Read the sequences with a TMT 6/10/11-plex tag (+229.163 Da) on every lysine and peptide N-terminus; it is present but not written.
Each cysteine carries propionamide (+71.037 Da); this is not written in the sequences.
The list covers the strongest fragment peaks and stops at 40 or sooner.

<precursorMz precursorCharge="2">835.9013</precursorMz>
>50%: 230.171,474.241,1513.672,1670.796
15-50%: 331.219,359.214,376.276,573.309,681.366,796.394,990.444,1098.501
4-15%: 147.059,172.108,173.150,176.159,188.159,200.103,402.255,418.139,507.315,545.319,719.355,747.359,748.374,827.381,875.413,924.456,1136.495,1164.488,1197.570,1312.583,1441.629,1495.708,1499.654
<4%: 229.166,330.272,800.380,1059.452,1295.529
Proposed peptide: EDVCQDCMK
How sure: very strong, 99%
Elemental formula: C62[13C]8H117N15[15N]2O23S3 | Theoretical neutral mass: 1669.7879 Da | Mass error: +0.1 ppm | Share of listed intensity explained: 74% | Protein's organism: Mus musculus | Peptide ends: one end was not made by the enzyme | Order not fixed by the main ion series: none
Marked peaks: 230.171 intact tag, 331.219 a1, 359.214 b1, 376.276 y1, 418.139 int. CQD, 474.241 b2, 507.315 y2, 545.319 a3, 573.309 b3, 681.366 y3, 747.359 b4, 796.394 y4, 827.381 prec-NH3^2, 875.413 b5, 924.456 y5, 990.444 b6, 1098.501 y6, 1136.495 a7, 1164.488 b7, 1197.570 y7, 1295.529 b8, 1312.583 y8, 1670.796 prec

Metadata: organism=Mus musculus. Experimental condition: material: brain myelin; mixed conditions: wild type and FA2H knockout at 6, 13 and 17 months. Enzyme used for proteolysis: trypsin. Data acquired on LTQ Orbitrap Velos. The software merged each recognised isotope cluster into one peak at charge 1.